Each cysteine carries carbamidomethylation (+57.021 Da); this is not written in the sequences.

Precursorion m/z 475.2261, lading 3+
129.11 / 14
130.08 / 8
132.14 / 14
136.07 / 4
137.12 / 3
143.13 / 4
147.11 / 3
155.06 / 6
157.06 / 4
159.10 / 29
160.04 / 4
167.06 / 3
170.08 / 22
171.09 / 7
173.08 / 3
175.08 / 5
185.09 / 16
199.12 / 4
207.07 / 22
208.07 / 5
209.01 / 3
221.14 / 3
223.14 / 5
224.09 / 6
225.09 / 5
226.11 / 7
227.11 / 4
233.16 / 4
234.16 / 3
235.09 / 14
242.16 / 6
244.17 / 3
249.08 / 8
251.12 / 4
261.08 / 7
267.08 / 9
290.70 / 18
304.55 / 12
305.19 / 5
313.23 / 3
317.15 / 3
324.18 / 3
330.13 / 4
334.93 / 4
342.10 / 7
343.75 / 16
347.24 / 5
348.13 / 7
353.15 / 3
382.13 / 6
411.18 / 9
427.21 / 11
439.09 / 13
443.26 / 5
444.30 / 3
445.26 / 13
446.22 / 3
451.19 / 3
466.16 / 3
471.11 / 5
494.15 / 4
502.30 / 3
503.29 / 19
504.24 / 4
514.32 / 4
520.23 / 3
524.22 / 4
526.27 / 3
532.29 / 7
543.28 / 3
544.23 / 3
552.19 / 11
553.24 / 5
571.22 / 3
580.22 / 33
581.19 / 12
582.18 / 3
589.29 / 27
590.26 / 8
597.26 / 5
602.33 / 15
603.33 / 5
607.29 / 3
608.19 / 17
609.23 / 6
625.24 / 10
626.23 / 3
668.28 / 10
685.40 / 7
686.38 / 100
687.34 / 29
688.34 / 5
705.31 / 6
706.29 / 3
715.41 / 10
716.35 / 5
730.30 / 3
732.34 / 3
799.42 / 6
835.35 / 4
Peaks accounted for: y1 +R(+10) (185.09) | y2 +Y (348.13) | y3 +P (445.26) | y4 +S (532.29) | y5 +G (589.29) | y6 +P (686.38) | y6²⁺ (343.75) | y7 +I (799.42) | b2 +WG (244.17) | b5 +DEH (625.24) | b7 +IP (835.35) | y3-H2O (427.21) | b2-H2O (226.11) | immonium Y (136.07) | immonium W (159.10) | y3+i (446.22) | y5+i (590.26) | b5+i (626.23) | y6+i (687.34)
Ranking: {"WGDEHIPGSPYR(+10)": "almost certain, 99%"}
Modifications: a heavy SILAC label on R12
Precursor mass error: +0.6 ppm
Explained intensity: 36%
Bond coverage: 8 of 11
Protein's organism: Homo sapiens
Observed mass: 1422.656 Da
Stretches of unproven order: W1-G2, D3-H5

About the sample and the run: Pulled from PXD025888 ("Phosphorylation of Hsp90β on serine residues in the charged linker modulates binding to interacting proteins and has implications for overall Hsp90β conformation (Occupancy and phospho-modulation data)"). In terms of species, the sample is from Homo sapiens. Measured on Orbitrap Fusion. Fragment m/z values are accurate only to about 0.5.